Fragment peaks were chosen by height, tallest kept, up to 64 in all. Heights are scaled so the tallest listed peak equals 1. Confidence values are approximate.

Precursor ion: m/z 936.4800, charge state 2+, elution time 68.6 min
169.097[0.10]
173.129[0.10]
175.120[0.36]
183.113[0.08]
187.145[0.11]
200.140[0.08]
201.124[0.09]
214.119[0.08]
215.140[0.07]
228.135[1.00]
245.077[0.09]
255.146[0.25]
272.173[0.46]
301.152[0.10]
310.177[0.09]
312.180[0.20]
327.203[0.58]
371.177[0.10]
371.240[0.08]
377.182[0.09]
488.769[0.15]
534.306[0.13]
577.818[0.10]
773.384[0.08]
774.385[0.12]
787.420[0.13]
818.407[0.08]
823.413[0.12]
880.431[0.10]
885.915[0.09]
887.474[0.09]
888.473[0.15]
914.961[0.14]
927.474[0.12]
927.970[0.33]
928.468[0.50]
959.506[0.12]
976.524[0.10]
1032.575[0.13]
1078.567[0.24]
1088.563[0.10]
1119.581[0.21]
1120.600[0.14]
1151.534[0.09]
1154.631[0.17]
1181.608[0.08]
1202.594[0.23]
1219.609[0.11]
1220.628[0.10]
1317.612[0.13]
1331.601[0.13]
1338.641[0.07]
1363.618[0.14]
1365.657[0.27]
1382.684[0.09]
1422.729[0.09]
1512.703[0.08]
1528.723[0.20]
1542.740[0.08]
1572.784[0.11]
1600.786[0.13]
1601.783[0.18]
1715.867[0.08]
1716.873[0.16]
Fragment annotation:
- 175.120: y1+
- 272.173: y2+
- 371.240: y3+
- 534.306: y4+
- 976.524: y9+
- 488.769: y9++
- 1219.609: y11+
- 1382.684: y12+
- 773.384: y13++
- 228.135: b2+
- 327.203: b3+
- 1338.641: b12+
- 1600.786: b14+
- 255.146: y2-NH3+
- 787.420: y7-NH3+
- 887.474: y8-H2O+
- 888.473: y8-NH3+
- 959.506: y9-NH3+
- 1088.563: y10-NH3+
- 1202.594: y11-NH3+
- 1365.657: y12-NH3+
- 1528.723: y13-NH3+
- 310.177: b3-NH3+
- 200.140: a2+
- 1572.784: a14+
- 927.474: precursor-H2O++
- 927.970: precursor-NH3++
- 214.119: int(NV)
- 377.182: int(NVY)
- 928.468: precursor-NH3++ 13C
- 1601.783: b14+ 13C
Proposed peptides:
1) INVYYNEATGGRYVPR, probability 99%
Modified residues: none
Elemental formula: C84H126N24O25
Calculated monoisotopic mass: 1870.9326 Da
Share of listed intensity explained: 63%
Bond coverage: 9 of 15
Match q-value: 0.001

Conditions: The proteins underwent trypsin digestion. The measurements were made on Q Exactive.